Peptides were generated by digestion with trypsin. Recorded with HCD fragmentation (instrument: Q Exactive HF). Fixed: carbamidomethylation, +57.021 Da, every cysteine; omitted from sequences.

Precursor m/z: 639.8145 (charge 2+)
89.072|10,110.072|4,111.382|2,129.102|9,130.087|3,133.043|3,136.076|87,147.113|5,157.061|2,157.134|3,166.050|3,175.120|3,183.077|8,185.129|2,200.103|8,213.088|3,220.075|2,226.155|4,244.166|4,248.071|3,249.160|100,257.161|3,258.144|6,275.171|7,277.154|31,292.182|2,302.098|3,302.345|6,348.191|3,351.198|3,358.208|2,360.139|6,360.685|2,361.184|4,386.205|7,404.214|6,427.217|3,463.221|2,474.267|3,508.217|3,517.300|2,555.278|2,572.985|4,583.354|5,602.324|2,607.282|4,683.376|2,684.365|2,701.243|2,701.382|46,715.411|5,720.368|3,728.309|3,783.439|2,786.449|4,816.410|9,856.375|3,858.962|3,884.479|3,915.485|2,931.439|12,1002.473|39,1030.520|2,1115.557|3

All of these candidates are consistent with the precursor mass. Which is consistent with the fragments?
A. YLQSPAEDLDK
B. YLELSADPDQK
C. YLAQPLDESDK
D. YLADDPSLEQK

D, YLADDPSLEQK. The counts of b and y ions that match are 4 for A, 5 for B, 6 for C and 13 for D.

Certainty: firm
Fragment annotation:
249.160 → a2
136.076 → immonium Y
701.382 → y6
1002.473 → y9
277.154 → b2
931.439 → y8
129.102 → y1-H2O
816.410 → y7
386.205 → y3-H2O
275.171 → y2
404.214 → y3
258.144 → y2-NH3
147.113 → y1
427.217 → internal-PSLE
257.161 → y2-H2O
302.098 → internal-ADD
348.191 → b3
351.198 → y6(2+)
130.087 → y1-NH3
157.134 → internal-LA-CO
213.088 → internal-DP
1115.557 → y10
555.278 → internal-PSLEQ
185.129 → internal-LA
463.221 → b4
517.300 → y4
683.376 → y6-H2O